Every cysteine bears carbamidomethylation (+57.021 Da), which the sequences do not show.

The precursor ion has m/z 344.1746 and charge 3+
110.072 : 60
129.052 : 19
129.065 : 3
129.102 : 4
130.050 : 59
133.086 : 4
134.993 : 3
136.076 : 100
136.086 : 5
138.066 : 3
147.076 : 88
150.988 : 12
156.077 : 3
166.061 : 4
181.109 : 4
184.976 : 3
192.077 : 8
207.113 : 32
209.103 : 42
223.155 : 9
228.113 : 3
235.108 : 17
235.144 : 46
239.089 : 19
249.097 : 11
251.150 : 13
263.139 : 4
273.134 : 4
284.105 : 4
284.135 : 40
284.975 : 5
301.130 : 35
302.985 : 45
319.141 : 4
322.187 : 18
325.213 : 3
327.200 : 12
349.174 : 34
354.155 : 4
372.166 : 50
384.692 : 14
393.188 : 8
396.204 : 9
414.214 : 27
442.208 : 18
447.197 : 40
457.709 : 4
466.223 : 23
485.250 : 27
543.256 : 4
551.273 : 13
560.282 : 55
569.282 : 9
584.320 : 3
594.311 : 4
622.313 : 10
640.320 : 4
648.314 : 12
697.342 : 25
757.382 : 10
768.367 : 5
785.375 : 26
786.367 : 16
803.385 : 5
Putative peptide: VYAHIYHQ (secure)
PTMs: none | Theoretical neutral mass: 1029.5032 Da | Intensity explained: 74% | Cleavages seen: 7 of 7 | Order not fixed by the main ion series: none
Assignments:
110.072 : 60 (H immonium)
129.052 : 19 (n/a)
129.065 : 3 (y1-H2O)
129.102 : 4 (n/a)
130.050 : 59 (y1-NH3)
133.086 : 4 (n/a)
134.993 : 3 (n/a)
136.076 : 100 (Y immonium)
136.086 : 5 (n/a)
138.066 : 3 (n/a)
147.076 : 88 (y1)
150.988 : 12 (n/a)
156.077 : 3 (n/a)
166.061 : 4 (n/a)
181.109 : 4 (internal AH-CO)
184.976 : 3 (n/a)
192.077 : 8 (n/a)
207.113 : 32 (internal YA-CO)
209.103 : 42 (internal AH)
223.155 : 9 (internal HI-CO)
228.113 : 3 (n/a)
235.108 : 17 (internal YA)
235.144 : 46 (a2)
239.089 : 19 (n/a)
249.097 : 11 (n/a)
251.150 : 13 (internal HI)
263.139 : 4 (b2)
273.134 : 4 (internal YH-CO)
284.105 : 4 (n/a)
284.135 : 40 (y2)
284.975 : 5 (n/a)
301.130 : 35 (internal YH)
302.985 : 45 (n/a)
319.141 : 4 (n/a)
322.187 : 18 (internal AHI)
325.213 : 3 (n/a)
327.200 : 12 (n/a)
349.174 : 34 (y5 2+)
354.155 : 4 (n/a)
372.166 : 50 (internal YAH)
384.692 : 14 (y6 2+)
393.188 : 8 (n/a)
396.204 : 9 (n/a)
414.214 : 27 (internal HIY)
442.208 : 18 (n/a)
447.197 : 40 (y3)
457.709 : 4 (y7-NH3 2+)
466.223 : 23 (y7 2+)
485.250 : 27 (internal YAHI)
543.256 : 4 (y4-NH3)
551.273 : 13 (internal HIYH)
560.282 : 55 (y4)
569.282 : 9 (n/a)
584.320 : 3 (b5)
594.311 : 4 (n/a)
622.313 : 10 (n/a)
640.320 : 4 (n/a)
648.314 : 12 (n/a)
697.342 : 25 (y5)
757.382 : 10 (n/a)
768.367 : 5 (n/a)
785.375 : 26 (n/a)
786.367 : 16 (n/a)
803.385 : 5 (n/a)

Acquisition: The sample under study is from Homo sapiens. Acquired with HCD fragmentation.